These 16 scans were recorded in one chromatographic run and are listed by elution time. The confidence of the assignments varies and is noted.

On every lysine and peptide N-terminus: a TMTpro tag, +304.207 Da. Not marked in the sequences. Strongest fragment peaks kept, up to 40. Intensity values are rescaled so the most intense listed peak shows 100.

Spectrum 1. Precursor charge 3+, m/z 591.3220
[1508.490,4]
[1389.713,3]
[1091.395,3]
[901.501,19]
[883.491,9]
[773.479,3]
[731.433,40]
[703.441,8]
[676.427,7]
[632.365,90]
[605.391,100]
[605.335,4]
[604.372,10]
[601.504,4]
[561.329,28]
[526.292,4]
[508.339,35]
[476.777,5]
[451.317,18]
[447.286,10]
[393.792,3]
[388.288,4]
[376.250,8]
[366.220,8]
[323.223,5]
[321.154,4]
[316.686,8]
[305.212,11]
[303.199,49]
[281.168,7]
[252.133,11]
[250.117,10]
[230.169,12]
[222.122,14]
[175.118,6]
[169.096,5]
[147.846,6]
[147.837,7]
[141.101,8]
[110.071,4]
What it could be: {"AAGGAVST(ph)PAPGK": 0.80, "AAGGAVS(ph)TPAPGK": 0.15}
Peaks accounted for, assuming the first:
int PA-CO 141.101
int PA 169.096
y3++ 303.199
cleaved tag 305.212
b1 376.250
b2 447.286
y1 451.317
y2 508.339
b4 561.329
a5 604.372
y3 605.391
b5 632.365
y4 676.427
a6 703.441
b6 731.433
y5 773.479
b8-H3PO4 901.501

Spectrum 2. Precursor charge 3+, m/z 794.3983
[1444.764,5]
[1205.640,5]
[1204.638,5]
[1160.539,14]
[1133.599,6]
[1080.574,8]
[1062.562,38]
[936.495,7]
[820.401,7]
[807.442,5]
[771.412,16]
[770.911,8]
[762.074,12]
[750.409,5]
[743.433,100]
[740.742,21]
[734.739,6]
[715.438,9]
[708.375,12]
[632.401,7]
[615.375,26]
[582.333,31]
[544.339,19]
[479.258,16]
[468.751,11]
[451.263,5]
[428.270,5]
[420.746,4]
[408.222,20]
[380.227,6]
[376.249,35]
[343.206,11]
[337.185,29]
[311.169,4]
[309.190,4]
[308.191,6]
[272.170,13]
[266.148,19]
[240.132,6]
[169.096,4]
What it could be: {"M(ox)VQAS(ph)SQSLLPPAQDRPR": 0.30, "M(ox)VQASS(ph)QSLLPPAQDRPR": 0.25, "M(ox)VQASSQS(ph)LLPPAQDRPR": 0.20}
Peaks accounted for, assuming the first:
y2 272.170
y3 428.270
y8++ 468.751
b3-CH4SO 615.375
b4 750.409
y8 936.495
b11-H3PO4 1444.764

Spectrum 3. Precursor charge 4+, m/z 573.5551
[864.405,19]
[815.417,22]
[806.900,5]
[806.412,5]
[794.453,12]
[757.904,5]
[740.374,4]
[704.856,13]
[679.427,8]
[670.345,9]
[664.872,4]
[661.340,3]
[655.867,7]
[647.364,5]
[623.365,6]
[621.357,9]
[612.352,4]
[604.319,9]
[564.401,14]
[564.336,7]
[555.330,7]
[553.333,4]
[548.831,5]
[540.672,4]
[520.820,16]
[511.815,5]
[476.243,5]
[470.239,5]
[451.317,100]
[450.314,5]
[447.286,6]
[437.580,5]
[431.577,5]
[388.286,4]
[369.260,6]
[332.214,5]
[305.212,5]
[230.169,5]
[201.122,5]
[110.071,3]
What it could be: {"KSS(ph)FSNSADDIK": 0.65, "KS(ph)SFSNSADDIK": 0.35}
Peaks accounted for, assuming the first:
cleaved tag 305.212
b1++ 369.260
b3-H3PO4++ 447.286
y1 451.317
b4-H3PO4++ 520.820
b5-H3PO4++ 564.336
y2 564.401
b5-H2O++ 604.319
b6-H3PO4++ 621.357
b6-H2O++ 661.340
b7-H3PO4++ 664.872
b6++ 670.345
y3 679.427
b7-H2O++ 704.856
b8-H2O++ 740.374
b9-H3PO4++ 757.904
y4 794.453
b10-H3PO4++ 815.417
b10++ 864.405

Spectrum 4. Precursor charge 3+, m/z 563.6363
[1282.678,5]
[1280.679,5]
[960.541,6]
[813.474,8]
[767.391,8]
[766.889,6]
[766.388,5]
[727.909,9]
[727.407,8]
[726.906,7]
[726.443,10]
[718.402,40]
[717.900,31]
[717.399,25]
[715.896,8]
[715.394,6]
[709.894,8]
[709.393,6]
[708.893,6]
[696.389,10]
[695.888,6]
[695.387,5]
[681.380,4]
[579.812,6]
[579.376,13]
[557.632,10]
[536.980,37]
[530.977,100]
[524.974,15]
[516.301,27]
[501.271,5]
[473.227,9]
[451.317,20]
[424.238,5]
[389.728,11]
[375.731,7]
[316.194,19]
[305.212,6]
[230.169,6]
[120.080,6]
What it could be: {"RTS(ph)FSFQK": 0.75, "RT(ph)SFSFQK": 0.20}
Peaks accounted for, assuming the first:
imm F 120.080
cleaved tag 305.212
b3-H3PO4++ 316.194
b4-H3PO4++ 389.728
y1 451.317
b5-H2O++ 473.227
precursor-H3PO4+++ 530.977
precursor-H2O+++ 557.632
y2 579.376
y3 726.443
y4 813.474
y5 960.541

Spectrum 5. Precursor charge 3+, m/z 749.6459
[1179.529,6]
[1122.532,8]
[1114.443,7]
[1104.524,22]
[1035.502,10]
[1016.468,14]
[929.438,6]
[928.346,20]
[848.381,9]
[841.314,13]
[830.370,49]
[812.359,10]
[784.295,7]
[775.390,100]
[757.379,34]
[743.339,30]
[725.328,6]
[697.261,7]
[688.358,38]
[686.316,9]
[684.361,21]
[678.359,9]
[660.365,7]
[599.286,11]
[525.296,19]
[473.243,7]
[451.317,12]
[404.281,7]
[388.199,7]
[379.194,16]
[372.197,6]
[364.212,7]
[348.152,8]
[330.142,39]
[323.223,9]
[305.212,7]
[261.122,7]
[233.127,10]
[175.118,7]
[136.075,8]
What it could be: {"GYYSPYSVSGSGS(ph)TAGS(ph)R": 0.75, "GYYSPYSVSGS(ph)GSTAGS(ph)R": 0.10, "GYYSPYSVSGSGS(ph)T(ph)AGSR": 0.05}
Peaks accounted for, assuming the first:
imm Y 136.075
y1 175.118
int PY-CO 233.127
int PY 261.122
cleaved tag 305.212
int YSP-H2O 330.142
int YSP 348.152
y4-H3PO4 372.197
y5-H3PO4 473.243
b2 525.296
a3 660.365
b3 688.358
y7-H3PO4 697.261
b4-H2O 757.379
b4 775.390
y8-H3PO4 784.295
y9-H3PO4 841.314
y10-H3PO4 928.346
b6 1035.502
b7-H2O 1104.524
y12-H3PO4 1114.443
b7 1122.532

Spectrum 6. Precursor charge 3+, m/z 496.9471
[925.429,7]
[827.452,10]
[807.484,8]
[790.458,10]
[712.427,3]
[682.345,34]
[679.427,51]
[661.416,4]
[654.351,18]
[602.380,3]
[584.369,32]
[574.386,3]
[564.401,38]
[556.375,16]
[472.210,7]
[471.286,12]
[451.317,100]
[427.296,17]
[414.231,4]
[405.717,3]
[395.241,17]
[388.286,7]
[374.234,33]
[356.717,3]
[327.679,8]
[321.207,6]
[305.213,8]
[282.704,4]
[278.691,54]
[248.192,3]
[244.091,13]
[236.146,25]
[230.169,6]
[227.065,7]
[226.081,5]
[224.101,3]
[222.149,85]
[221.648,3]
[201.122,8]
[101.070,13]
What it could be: {"S(ph)PLQDLK": 0.99}
Modified residues: phosphorylation on S1; Theoretical neutral mass: 1487.8246 Da
Peaks accounted for:
imm Q 101.070
int QD 244.091
y2++ 282.704
cleaved tag 305.213
y4-H2O++ 395.241
y1 451.317
b2-H3PO4 471.286
b1 472.210
y2 564.401
b3-H3PO4 584.369
a3 654.351
y3-H2O 661.416
y3 679.427
b3 682.345
b4-H3PO4 712.427
y4-NH3 790.458
y4 807.484
b5-H3PO4 827.452
b5 925.429

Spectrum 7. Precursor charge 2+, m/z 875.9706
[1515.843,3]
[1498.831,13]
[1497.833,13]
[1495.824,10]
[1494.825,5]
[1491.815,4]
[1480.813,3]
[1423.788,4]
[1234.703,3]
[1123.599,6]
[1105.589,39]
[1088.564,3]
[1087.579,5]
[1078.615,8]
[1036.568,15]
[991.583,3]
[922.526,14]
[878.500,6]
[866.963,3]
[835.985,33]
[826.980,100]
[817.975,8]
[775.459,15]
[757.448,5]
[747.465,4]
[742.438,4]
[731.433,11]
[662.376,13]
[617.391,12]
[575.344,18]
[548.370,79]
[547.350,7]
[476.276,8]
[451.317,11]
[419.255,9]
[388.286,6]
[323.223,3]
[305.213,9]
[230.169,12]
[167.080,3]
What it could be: {"NGVSLFNS(ph)PK": 0.99}
Modified residues: phosphorylation on S8; Theoretical neutral mass: 1749.9312 Da
Peaks accounted for:
cleaved tag 305.213
b1 419.255
y1 451.317
b2 476.276
a3 547.350
y2 548.370
b3 575.344
y3-H3PO4 617.391
b4 662.376
y4-H3PO4 731.433
a5 747.465
b5-H2O 757.448
b5 775.459
precursor-H3PO4++ 826.980
precursor-H2O++ 866.963
y5-H3PO4 878.500
b6 922.526
y6-H3PO4 991.583
b7 1036.568
y7-H3PO4 1078.615
b8-H3PO4 1105.589
y9-H3PO4 1234.703

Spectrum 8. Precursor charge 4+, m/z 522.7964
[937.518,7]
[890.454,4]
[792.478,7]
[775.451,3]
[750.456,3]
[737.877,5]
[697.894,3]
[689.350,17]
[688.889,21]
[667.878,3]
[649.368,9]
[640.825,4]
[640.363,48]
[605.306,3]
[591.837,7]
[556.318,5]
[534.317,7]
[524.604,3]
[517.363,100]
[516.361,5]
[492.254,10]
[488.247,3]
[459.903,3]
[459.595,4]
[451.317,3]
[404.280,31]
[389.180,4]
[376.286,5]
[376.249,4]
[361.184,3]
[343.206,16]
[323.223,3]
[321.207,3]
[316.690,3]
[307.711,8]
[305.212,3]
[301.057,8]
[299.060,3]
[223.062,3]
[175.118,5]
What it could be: {"VLPPPAGYVPIRT(ph)PAR": 0.95}
Modified residues: phosphorylation on T13; Theoretical neutral mass: 2087.1617 Da
Peaks accounted for:
y1 175.118
cleaved tag 305.212
y3 343.206
a1 376.286
int PAGY 389.180
b1 404.280
y12+++ 459.903
int PAGYV 488.247
y13+++ 492.254
b2 517.363
y14+++ 524.604
y10-H3PO4++ 556.318
y11-H3PO4++ 591.837
y10++ 605.306
y12-H3PO4++ 640.363
y11++ 640.825
y13-H3PO4++ 688.889
y12++ 689.350
y13++ 737.877
y7-H3PO4 792.478
y7 890.454

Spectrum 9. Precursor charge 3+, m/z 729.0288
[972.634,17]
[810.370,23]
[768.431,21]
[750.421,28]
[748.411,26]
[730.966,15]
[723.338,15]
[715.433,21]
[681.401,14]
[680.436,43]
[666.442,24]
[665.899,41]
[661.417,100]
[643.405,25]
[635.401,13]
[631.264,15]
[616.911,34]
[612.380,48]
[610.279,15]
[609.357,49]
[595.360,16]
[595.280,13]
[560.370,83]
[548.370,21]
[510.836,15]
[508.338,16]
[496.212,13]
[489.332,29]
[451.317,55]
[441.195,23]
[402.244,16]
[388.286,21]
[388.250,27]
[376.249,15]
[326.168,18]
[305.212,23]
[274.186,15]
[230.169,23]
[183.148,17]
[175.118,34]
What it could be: {"ALATPLDDM(ox)ASS(ph)PIQVR": 0.95}
Modified residues: oxidation on M9 and phosphorylation on S12; Theoretical neutral mass: 2184.0822 Da
Peaks accounted for:
y1 175.118
y2 274.186
cleaved tag 305.212
int PLD 326.168
b1 376.249
y3 402.244
int PLDD 441.195
b2 489.332
b3 560.370
y5 612.380
b4-H2O 643.405
b4 661.417
y6-H3PO4 681.401
y7-H3PO4 768.431

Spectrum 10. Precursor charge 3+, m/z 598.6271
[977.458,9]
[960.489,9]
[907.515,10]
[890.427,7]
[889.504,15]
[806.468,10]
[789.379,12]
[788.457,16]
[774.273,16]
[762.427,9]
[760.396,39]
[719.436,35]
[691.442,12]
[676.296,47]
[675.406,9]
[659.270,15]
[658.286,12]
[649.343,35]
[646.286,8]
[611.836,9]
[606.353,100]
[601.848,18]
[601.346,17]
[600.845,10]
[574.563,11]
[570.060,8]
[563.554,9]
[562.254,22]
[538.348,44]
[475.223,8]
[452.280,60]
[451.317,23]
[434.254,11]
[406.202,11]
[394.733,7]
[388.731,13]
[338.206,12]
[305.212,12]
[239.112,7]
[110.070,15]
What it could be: {"FPGLSTLNSS(ph)GSSR": 0.80, "FPGLSTLNSSGS(ph)SR": 0.05, "FPGLSTLNS(ph)SGSSR": 0.05}
Peaks accounted for, assuming the first:
cleaved tag 305.212
y4 406.202
b1 452.280
y5-H3PO4 475.223
y6-H3PO4 562.254
b3 606.353
y7-H3PO4 676.296
a4 691.442
b4 719.436
y7 774.273
b5-H2O 788.457
y8-H3PO4 789.379
b5 806.468
b6-H2O 889.504
y9-H3PO4 890.427
b6 907.515
y10-H3PO4 977.458

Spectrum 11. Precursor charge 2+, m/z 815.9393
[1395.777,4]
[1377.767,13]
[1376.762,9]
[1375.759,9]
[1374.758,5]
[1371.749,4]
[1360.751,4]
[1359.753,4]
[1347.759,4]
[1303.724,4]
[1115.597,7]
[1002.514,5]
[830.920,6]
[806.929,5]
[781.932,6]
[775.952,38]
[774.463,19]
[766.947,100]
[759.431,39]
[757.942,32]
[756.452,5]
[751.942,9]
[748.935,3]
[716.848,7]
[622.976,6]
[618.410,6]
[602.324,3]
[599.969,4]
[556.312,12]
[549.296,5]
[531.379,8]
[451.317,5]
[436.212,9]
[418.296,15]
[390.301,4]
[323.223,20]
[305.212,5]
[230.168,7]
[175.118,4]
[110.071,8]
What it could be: {"LLSSS(ph)PLLSSSR": 0.90, "LLSS(ph)SPLLSSSR": 0.10}
Modified residues: phosphorylation on S5; Theoretical neutral mass: 1629.8663 Da
Peaks accounted for, assuming the first:
y1 175.118
cleaved tag 305.212
a1 390.301
b1 418.296
y4 436.212
b2 531.379
y5 549.296
b3 618.410
y7 759.431
precursor-H3PO4++ 766.947
b5-H3PO4 774.463
precursor-H2O++ 806.929
y10-H3PO4 1002.514
y11-H3PO4 1115.597

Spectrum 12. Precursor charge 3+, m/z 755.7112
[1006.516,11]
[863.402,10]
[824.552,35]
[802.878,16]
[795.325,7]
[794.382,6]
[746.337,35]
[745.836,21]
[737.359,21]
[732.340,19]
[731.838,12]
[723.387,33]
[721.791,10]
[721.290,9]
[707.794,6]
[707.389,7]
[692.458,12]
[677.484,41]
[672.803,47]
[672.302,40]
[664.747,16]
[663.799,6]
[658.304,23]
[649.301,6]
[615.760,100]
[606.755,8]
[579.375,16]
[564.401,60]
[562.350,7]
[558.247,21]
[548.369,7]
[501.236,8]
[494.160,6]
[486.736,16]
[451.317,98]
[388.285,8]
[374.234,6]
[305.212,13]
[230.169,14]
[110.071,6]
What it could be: {"STEDGS(ph)HDDLFLIK": 0.98}
Modified residues: phosphorylation on S6; Theoretical neutral mass: 2264.1223 Da
Peaks accounted for:
imm H 110.071
cleaved tag 305.212
y1 451.317
b8-H3PO4++ 558.247
y2 564.401
b9-H3PO4++ 615.760
b9++ 664.747
b10-H3PO4++ 672.302
b10-H3PO4++ M+1 672.803
y3 677.484
b10++ 721.290
b10++ M+1 721.791
b4 737.359
b11-H3PO4++ 745.836
b11-H3PO4++ M+1 746.337
b5 794.382
y4 824.552
b6-H3PO4 863.402

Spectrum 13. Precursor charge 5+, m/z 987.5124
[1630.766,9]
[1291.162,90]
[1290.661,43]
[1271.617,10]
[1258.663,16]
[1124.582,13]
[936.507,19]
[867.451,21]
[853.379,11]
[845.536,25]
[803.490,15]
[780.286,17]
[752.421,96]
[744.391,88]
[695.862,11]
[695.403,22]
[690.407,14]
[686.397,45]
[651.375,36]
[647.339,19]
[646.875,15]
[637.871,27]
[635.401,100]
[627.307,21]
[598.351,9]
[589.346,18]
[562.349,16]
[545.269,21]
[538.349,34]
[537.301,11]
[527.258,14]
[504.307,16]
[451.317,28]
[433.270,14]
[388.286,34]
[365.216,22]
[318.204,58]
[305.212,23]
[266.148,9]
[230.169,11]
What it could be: {"QAFTPSSTM(ox)MEVFLQEKPPAVATSTAAPPPPSS(ph)PLPSK": 0.80, "QAFTPSSTM(ox)MEVFLQEKPPAVATSTAAPPPPS(ph)SPLPSK": 0.10}
Peaks accounted for, assuming the first:
int PPA 266.148
cleaved tag 305.212
y3++ 318.204
int PPAV 365.216
b1 433.270
y1 451.317
b2 504.307
int PPAVAT 537.301
y2 538.349
int EK 562.349
y9-H3PO4++ 598.351
y3 635.401
y10-H3PO4++ 646.875
y9++ 647.339
b3 651.375
int QEK 690.407
y11-H3PO4++ 695.403
y10++ 695.862
y11++ 744.391
b4 752.421
int LQEK 803.490
y5 845.536
b6 936.507
b8 1124.582
b9 1271.617
b17++ 1290.661
b17++ M+1 1291.162
b12 1630.766

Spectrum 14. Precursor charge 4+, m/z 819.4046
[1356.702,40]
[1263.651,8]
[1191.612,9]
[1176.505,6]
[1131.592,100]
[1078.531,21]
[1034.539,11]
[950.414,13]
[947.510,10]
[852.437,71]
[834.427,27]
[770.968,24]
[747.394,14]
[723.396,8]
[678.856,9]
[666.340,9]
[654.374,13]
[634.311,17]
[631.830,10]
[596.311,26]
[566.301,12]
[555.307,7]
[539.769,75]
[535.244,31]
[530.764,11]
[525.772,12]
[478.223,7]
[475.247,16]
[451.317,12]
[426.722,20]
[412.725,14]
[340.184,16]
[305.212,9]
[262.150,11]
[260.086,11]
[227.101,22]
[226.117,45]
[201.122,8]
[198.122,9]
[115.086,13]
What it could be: {"SYVS(ph)EPELASLSGDVPQPSLSLVGSESR": 0.98}
Modified residues: phosphorylation on S4; Theoretical neutral mass: 3273.5978 Da
Peaks accounted for:
int PQ-CO 198.122
int SL 201.122
int PQ 226.117
int EP 227.101
int SGD 260.086
y2 262.150
cleaved tag 305.212
int PEL 340.184
y4 478.223
y5 535.244
b2 555.307
y11++ 566.301
y6 634.311
b3 654.374
y13++ 678.856
b4-H3PO4 723.396
y7 747.394
y8 834.427
b5-H3PO4 852.437
y9 947.510
b5 950.414
y10 1034.539
b7-H3PO4 1078.531
y11 1131.592
b7 1176.505
b8-H3PO4 1191.612
y13 1356.702

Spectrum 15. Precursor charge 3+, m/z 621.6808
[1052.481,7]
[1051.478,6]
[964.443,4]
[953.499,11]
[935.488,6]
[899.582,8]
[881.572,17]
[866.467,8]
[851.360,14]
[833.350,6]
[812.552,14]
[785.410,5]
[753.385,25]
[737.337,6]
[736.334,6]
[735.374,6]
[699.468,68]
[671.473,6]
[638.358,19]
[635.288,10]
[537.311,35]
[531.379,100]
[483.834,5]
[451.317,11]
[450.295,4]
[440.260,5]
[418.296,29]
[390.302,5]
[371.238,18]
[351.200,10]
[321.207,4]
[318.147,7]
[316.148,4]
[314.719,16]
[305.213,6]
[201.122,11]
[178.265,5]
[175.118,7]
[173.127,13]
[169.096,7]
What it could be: {"LIPALSLDTPS(ph)PVR": 0.99}
Modified residues: phosphorylation on S11; Theoretical neutral mass: 1862.0239 Da
Peaks accounted for:
int PA 169.096
int LS-CO 173.127
y1 175.118
int LS 201.122
cleaved tag 305.213
int SLD 316.148
y5++ 318.147
y3 371.238
a1 390.302
b1 418.296
y4-H3PO4 440.260
b2 531.379
y5-H3PO4 537.311
y5 635.288
y6-H3PO4 638.358
a4 671.473
b4 699.468
y6 736.334
y7-H3PO4 753.385
b5 812.552
y7-H2O 833.350
y7 851.360
y8-H3PO4 866.467
b6-H2O 881.572
b6 899.582
y9-H3PO4 953.499
y8 964.443
y9 1051.478
y9 M+1 1052.481

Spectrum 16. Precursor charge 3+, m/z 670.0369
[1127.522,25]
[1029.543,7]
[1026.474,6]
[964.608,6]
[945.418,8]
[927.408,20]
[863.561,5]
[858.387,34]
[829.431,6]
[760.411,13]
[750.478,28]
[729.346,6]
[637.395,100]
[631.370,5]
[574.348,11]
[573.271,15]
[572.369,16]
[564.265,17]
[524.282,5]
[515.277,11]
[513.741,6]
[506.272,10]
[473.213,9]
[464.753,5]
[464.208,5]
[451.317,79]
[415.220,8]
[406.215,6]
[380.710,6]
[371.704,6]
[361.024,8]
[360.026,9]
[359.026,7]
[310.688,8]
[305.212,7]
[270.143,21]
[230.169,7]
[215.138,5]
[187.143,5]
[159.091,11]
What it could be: {"SS(ph)LGESVTLLWK": 0.60, "S(ph)SLGESVTLLWK": 0.40}
Peaks accounted for, assuming the first:
imm W 159.091
int TL-CO 187.143
int TL 215.138
cleaved tag 305.212
y2-NH3++ 310.688
y1 451.317
b3-H3PO4 574.348
b4-H3PO4 631.370
y2 637.395
b4 729.346
y3 750.478
b5-H3PO4 760.411
b5 858.387
y4 863.561
b6-H2O 927.408
b6 945.418
y5 964.608
b7-H2O 1026.474
b8-H2O 1127.522

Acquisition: Phosphoproteomics runs (pSer/pThr/pTyr) of TMT-labelled multiplexed samples, acquired in several TMT batches, each fractionated before LC-MS. The sample: fraction: 7. The digest was prepared with trypsin. The fragmentation method was HCD.